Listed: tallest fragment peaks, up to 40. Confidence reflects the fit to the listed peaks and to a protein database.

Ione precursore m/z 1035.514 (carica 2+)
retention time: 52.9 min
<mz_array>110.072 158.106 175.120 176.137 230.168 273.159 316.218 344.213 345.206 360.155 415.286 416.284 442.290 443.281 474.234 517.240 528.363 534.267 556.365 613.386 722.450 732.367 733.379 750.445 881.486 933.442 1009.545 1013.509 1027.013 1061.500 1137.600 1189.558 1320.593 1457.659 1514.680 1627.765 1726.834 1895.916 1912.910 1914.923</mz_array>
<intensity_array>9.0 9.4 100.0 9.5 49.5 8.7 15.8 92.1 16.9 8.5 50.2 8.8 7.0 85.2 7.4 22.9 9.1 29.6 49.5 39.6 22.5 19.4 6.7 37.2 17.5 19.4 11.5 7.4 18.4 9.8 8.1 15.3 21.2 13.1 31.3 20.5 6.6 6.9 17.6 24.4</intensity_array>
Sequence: (tmt)-NVLGHMQQGGSPTPFDR, confident, 99%
PTMs: a TMT 6/10/11-plex tag on the N-terminus; Calculated monoisotopic mass: 2069.0315 Da; Backbone bonds with an ion: 11 of 16; From protein: ATP-dependent 6-phosphofructokinase, muscle type (PFKM, Q867C9); Location: 657-673; Taxon: Equus caballus; Neutral mass: 2069.013 Da; Order taken from the database: G9-S11, P12-T13, P14-D16
Explained peaks: 175.120 y1, 534.267 y4, 732.367 y6, 933.442 y9, 1061.500 y10, 1189.558 y11, 1320.593 y12, 1457.659 y13, 1514.680 y14, 1627.765 y15, 1726.834 y16, 344.213 b1, 443.281 b2, 556.365 b3, 613.386 b4, 750.445 b5, 881.486 b6, 1009.545 b7, 1137.600 b8, 1895.916 b16, 517.240 y4-NH3, 316.218 a1, 415.286 a2, 722.450 a5, 1027.013 precursor-NH3(2+), 360.155 PFD internal, 110.072 imm(H), 230.168 whole tag

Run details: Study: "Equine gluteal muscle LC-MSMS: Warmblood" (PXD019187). The sample originates from Equus caballus. Sample conditions: strain: Warmblood; material: gluteus medius muscle; mixed groups: myofibrillar myopathy and control horses in one TMT10 set; extract: RIPA buffer protein extract, tryptic peptides. enzyme=trypsin. Run on Q Exactive HF.